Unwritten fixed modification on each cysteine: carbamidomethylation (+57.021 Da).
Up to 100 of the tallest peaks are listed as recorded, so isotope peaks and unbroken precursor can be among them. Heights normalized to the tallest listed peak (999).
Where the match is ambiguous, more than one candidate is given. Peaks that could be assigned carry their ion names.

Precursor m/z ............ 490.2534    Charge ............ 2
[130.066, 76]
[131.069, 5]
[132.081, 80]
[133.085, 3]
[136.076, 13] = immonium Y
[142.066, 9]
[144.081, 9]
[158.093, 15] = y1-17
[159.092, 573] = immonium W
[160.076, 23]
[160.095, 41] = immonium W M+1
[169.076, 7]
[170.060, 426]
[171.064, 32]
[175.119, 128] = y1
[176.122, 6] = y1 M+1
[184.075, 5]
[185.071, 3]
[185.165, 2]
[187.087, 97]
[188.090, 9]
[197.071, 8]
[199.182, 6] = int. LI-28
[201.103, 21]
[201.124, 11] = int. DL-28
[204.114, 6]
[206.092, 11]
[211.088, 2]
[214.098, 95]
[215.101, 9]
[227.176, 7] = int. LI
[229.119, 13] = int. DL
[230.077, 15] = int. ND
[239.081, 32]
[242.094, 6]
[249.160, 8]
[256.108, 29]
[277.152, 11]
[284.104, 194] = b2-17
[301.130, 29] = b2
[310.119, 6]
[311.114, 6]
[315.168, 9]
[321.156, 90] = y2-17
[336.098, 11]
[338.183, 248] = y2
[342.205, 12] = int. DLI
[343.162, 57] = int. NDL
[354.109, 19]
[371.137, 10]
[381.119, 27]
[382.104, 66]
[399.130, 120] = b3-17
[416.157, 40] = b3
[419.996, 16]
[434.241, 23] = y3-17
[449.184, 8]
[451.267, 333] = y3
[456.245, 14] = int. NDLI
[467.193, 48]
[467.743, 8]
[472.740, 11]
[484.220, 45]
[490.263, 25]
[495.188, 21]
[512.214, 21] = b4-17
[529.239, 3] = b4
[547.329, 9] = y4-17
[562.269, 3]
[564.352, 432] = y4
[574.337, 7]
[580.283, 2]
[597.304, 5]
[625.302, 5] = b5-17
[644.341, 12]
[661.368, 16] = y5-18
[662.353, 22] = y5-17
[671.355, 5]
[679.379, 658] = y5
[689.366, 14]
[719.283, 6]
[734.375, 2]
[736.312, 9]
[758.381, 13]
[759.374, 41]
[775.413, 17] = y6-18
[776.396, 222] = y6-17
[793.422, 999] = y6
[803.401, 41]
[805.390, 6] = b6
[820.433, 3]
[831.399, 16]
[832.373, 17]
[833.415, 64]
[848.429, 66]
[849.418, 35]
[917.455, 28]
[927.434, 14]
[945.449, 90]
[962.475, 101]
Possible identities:
* WNDLIYR (firm, 99%)
Mods: none | Elemental formula: C46H66N12O12 | Share of listed intensity explained: 69% | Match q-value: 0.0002 | Protein: glutamate synthase (NADH) (LOC113502498, A0A7E5WIC2) | Precursor neutral mass: 978.492 Da | Residues the ladder does not order: none

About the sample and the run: The study covers Spodoptera frugiperda and Trichoplusia ni. Sample conditions: strain: High Five; material: cells; extract: tryptic peptides, high pH reversed-phase prefractionated; method: MaxQuant Andromeda peak list, HCD FTMS. Digest: trypsin. Multiply charged fragments may be listed at their singly charged m/z, since the data were charge-deconvoluted.